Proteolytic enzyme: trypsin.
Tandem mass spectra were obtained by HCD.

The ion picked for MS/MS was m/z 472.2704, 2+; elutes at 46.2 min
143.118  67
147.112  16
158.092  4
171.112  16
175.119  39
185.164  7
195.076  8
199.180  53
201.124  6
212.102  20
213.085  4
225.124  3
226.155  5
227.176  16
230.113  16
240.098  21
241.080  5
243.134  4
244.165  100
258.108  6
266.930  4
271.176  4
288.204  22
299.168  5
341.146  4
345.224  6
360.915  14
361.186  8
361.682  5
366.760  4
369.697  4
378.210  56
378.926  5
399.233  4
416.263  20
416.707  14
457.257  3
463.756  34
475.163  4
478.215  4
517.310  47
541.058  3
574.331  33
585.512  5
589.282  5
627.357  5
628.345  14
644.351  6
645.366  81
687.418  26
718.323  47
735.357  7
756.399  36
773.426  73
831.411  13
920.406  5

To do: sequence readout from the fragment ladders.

The 2+ precursor ion, m/z 472.2704, has neutral mass 942.526 Da.

Beginning at water plus a proton (19.018), read the y ions from the C-terminus:
y1 175.119: +156.101 = R
y2 288.204: +113.085 = L/I
y3 416.263: +128.059 = Q
y4 517.310: +101.047 = T
y5 645.366: +128.056 = Q
y6 773.426: +128.060 = Q
From the last y ion to the intact peptide (MH+): 170.11 = a gap that fits A + V, or G + L/I (order open)

For the b series, read from the N-terminus and start from a proton (1.007):
b2 171.112: +170.105 = a gap that fits A + V, or G + L/I (order open)
b3 299.168: +128.056 = Q

Together the steps give [170.105]QQTQLR, with each open stretch written as its mass. L is written for L/I.

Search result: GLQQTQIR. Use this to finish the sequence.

The gap of 170.105 is GL, calculated 170.106.
Calculated mass 942.525 Da; observed 942.526 Da.

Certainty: confident, 99%
Assignments:
  175.12 y1 +R
  288.20 y2 +I
  416.26 y3 +Q
  517.31 y4 +T
  645.37 y5 +Q
  773.43 y6 +Q
  171.11 b2 +GL
  299.17 b3 +Q
  158.09 y1-NH3
  399.23 y3-NH3
  627.36 y5-H2O
  628.35 y5-NH3
  756.40 y6-NH3
  378.21 y6-H2O++
  143.12 a2
  271.18 a3
  463.76 prec-NH3++
  212.10 QT-H2O internal
  230.11 QT internal